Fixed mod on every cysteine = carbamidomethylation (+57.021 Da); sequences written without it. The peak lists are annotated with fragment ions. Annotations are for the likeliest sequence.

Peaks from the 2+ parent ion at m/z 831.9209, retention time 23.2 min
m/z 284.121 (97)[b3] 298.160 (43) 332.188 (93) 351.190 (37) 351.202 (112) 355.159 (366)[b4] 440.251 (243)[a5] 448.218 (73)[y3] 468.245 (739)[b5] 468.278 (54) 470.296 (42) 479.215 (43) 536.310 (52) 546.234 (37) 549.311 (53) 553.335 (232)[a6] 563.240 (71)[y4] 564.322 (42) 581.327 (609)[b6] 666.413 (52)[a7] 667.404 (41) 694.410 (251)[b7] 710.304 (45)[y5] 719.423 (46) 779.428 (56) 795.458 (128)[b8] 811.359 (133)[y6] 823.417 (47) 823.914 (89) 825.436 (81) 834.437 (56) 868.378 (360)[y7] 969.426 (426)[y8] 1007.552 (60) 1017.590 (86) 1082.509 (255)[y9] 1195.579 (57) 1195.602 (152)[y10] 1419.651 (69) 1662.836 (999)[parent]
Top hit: GPEAIILTGTFDDWK
Match confidence: 99%
Close rivals: none in contention
Modifications: none
Molecular formula: C77H115N17O24
Calculated monoisotopic mass: 1661.8301 Da
Share of listed intensity explained: 80%
Backbone bonds with an ion: 10 of 14
Protein match: Signal transduction protein MDG1 (MDG1, P53885)
Organism: Saccharomyces cerevisiae
Neutral mass: 1661.827 Da
Residues the ladder does not order: G1-E3, D13-K15

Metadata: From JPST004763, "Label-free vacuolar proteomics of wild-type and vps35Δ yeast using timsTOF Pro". The sample material stems from Saccharomyces cerevisiae. Experimental condition: strain: BY4741; material: isolated vacuoles; genotype: vps35 deletion; time: stationary phase. Enzyme used for proteolysis: trypsin. Source instrument: timsTOF Pro.